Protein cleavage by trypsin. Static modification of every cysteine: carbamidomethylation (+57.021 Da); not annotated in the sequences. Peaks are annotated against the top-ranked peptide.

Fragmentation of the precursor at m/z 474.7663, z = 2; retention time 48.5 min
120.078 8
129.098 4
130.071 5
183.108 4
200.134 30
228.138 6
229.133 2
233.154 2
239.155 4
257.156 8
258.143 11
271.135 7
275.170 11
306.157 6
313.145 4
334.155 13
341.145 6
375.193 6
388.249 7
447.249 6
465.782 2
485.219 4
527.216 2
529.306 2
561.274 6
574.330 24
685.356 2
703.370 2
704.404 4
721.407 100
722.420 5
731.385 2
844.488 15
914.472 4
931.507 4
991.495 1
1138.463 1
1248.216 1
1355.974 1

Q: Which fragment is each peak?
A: {"120.078": "F immonium", "129.098": "y1-H2O", "200.134": "a2", "228.138": "b2", "257.156": "y2-H2O", "258.143": "y2-NH3", "275.170": "y2", "306.157": "int FW-CO", "334.155": "int FW", "375.193": "b3", "388.249": "y3", "561.274": "b4", "574.330": "y4", "704.404": "y5-NH3", "721.407": "y5", "722.420": "y5+i"}

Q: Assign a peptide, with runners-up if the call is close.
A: NLFWIQK
How sure: high

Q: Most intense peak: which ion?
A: m/z 721.407 is y5: the last 5 residues (FWIQK), charge 1+.